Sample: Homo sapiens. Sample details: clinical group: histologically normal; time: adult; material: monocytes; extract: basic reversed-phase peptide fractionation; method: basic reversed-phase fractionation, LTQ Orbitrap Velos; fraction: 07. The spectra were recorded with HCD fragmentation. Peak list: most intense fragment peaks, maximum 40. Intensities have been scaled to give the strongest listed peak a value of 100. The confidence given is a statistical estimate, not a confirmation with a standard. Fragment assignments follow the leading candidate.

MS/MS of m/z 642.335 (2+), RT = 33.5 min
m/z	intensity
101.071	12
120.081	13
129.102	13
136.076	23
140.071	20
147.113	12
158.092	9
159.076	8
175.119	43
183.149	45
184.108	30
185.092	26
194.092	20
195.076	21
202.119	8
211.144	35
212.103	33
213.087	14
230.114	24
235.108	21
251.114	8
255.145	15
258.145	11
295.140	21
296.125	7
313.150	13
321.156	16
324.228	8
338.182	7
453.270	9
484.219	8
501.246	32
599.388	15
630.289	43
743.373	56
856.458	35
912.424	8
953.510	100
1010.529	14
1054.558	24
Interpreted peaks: 175.119 is y1 +R, 338.182 is y2 +Y, 501.246 is y3 +Y, 630.289 is y4 +E, 743.373 is y5 +I, 856.458 is y6 +L, 953.510 is y7 +P, 1054.558 is y8 +T, 230.114 is b2 +QT, 158.092 is y1-NH3, 321.156 is y2-NH3, 484.219 is y3-NH3, 212.103 is b2-H2O, 213.087 is b2-NH3, 313.150 is b3-H2O, 101.071 is a1, 202.119 is a2, 183.149 is internal PL-CO, 211.144 is internal PL, 324.228 is internal PLI, 453.270 is internal PLIE, 136.076 is imm Y
Best hit: QTTPLIEYYR [very strong, 99%]
Chemical formula: C59H90N14O18; Backbone bonds with an ion: 8 of 9; Protein match: Adenylate kinase 2, mitochondrial (AK2, P54819); Residues: 193-202